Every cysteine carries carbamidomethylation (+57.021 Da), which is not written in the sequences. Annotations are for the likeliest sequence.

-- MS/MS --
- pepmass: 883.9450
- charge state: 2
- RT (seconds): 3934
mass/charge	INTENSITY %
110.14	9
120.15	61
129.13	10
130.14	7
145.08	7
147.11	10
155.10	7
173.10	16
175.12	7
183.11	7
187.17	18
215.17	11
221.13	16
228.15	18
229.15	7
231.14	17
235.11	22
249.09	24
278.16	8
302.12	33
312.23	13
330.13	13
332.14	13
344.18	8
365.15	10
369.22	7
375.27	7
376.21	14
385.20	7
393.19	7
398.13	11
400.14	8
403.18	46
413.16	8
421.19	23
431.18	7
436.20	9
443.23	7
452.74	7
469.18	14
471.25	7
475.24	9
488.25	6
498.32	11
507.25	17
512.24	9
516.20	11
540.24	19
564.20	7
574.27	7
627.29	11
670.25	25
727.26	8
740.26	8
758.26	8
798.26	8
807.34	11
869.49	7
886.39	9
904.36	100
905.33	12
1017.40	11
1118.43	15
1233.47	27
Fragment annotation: H immonium at 110.14; F immonium at 120.15; y1-H2O at 129.13; a2 at 145.08; y1 at 147.11; b2-H2O at 155.10; b2 at 173.10; y2 at 278.16; b3-H2O at 302.12; y3 at 365.15; a4 at 393.19; b4-H2O at 403.18; b4 at 421.19; y4 at 436.20; y8(2+) at 452.74; y5 at 507.25; b5-H2O at 516.20; y6 at 670.25; y7 at 807.34; y8-H2O at 886.39; y8 at 904.36; y8 isotope at 905.33; y9 at 1017.40; y10 at 1118.43; y11 at 1233.47
Putative peptide: ATFTIDTLPHYAASMK (99%)
Calculated monoisotopic mass: 1765.8709 Da | Share of listed intensity explained: 55% | Bond coverage: 13 of 15 | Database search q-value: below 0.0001 | Species: Salmonella phage | Order not shown by the fragments: A1-T2, F3-T4

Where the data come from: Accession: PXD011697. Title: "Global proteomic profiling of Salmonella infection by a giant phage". Organism of origin: Salmonella phage SPN3US. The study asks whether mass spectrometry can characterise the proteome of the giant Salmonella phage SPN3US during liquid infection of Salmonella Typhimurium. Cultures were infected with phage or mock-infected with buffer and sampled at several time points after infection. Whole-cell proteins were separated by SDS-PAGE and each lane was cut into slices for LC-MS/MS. The sample: material: cells; medium: M9CA medium with glucose. Protease used: trypsin. The experiment used Orbitrap Fusion Lumos as its mass spectrometer. Fragment m/z values are accurate only to about 0.5.